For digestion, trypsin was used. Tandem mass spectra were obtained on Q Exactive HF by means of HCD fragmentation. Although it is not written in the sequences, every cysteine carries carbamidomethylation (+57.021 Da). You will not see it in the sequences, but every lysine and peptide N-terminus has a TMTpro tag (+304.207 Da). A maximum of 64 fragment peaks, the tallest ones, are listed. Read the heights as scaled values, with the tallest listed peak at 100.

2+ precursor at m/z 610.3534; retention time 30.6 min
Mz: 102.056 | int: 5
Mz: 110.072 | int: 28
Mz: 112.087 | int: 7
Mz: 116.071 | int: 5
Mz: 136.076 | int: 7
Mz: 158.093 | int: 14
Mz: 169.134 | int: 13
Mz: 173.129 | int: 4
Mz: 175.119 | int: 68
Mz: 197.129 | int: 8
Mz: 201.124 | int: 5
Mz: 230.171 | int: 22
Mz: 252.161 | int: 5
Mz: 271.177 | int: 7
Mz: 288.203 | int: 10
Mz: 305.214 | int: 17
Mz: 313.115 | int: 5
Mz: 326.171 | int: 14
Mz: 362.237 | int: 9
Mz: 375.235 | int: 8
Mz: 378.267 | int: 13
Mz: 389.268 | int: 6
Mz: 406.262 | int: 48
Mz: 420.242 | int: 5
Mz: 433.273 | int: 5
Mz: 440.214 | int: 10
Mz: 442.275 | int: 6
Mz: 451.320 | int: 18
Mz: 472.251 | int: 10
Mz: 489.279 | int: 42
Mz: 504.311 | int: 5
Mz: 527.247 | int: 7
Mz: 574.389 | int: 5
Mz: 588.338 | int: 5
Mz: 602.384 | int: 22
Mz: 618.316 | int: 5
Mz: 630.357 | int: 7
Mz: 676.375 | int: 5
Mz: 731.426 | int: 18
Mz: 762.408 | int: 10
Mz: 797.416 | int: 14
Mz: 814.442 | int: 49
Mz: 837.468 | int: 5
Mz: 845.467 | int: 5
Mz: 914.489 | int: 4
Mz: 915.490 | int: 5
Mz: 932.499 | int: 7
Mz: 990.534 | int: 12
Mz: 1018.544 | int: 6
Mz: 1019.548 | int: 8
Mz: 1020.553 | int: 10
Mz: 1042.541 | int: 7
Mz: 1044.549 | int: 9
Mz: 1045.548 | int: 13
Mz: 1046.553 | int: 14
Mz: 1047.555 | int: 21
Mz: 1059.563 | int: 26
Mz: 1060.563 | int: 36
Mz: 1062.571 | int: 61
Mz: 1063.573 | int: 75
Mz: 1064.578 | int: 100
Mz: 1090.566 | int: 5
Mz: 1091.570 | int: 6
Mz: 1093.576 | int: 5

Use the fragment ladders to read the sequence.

The 2+ precursor ion, m/z 610.3534, has neutral mass 1218.692 Da.

Here is the y series, read from the C-terminus and starting from water plus a proton (19.018):
y1 175.119: +156.101 = R
y2 288.203: +113.084 = L/I
y3 375.235: +87.032 = S
y4 489.279: +114.044 = N
y5 618.316: +129.037 = E
y7 814.442: +196.126 = a gap that could be P + V
MH+ exceeds the last y ion by 405.26, corresponding to T with the terminal +304.21

Here is the b series, read from the N-terminus and starting from a proton (1.007):
b1 406.262: +405.255 = T with the terminal +304.21
b3 602.384: +196.122 = a gap that could be P + V
b4 731.426: +129.042 = E
b5 845.467: +114.041 = N
b6 932.499: +87.032 = S
End of the b ladder to MH+ - H2O: 269.19 = a gap that could be L/I + R

So far the sequence reads T[gap 196.122]ENSLR, with masses in place of the unread parts. L is written for L/I.

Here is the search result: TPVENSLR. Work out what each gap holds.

Gap 196.122 -> PV (196.121)
The peptide's calculated mass is 1218.689 Da.

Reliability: secure, 99%
Assigned peaks:
102.056  immonium E
112.087  immonium R-NH3
158.093  y1-NH3
175.119  y1
271.177  y2-NH3
288.203  y2
305.214  whole tag
326.171  int(PVE)
375.235  y3
378.267  a1
406.262  b1
440.214  int(PVEN)
472.251  y4-NH3
489.279  y4
527.247  int(PVENS)
574.389  a3
602.384  b3
618.316  y5
731.426  b4
797.416  y7-NH3
814.442  y7
845.467  b5
914.489  b6-H2O
932.499  b6